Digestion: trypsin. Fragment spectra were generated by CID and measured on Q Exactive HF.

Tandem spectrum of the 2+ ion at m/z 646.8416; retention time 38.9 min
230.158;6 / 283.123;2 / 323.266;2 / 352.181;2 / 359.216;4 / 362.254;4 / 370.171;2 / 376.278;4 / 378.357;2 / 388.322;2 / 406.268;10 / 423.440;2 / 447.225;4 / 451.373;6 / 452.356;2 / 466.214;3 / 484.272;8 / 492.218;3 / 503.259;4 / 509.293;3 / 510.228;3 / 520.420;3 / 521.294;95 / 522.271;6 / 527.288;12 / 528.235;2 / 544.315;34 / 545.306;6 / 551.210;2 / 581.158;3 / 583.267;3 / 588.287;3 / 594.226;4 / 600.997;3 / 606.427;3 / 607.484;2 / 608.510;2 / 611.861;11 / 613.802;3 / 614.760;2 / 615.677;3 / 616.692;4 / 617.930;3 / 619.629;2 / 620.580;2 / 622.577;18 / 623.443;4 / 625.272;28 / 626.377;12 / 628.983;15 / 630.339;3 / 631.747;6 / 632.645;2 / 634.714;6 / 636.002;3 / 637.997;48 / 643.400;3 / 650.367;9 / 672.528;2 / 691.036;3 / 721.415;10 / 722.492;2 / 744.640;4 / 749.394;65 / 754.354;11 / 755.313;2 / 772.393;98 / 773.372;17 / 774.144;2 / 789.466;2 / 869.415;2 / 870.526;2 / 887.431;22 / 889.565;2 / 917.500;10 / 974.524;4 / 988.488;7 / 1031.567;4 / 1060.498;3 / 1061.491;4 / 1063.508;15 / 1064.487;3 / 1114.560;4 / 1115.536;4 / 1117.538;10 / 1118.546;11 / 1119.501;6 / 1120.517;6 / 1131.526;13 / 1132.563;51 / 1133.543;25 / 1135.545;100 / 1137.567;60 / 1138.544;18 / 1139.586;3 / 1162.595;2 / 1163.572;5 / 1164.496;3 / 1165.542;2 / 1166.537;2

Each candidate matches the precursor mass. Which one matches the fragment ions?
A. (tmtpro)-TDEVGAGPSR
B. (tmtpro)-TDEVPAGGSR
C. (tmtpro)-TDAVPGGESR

Candidate B. Ion types: b and y; matched: 8 for A, 10 for B and 6 for C.

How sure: high, 99%
Annotation: 447.23 y5 | 772.39 y8 | 887.43 y9 | 406.27 b1 | 521.29 b2 | 749.39 b4 | 917.50 b6 | 974.52 b7 | 1031.57 b8 | 1118.55 b9 | 754.35 y8-H2O | 869.42 y9-H2O | 503.26 b2-H2O | 721.42 a4 | 370.17 internal PAGGS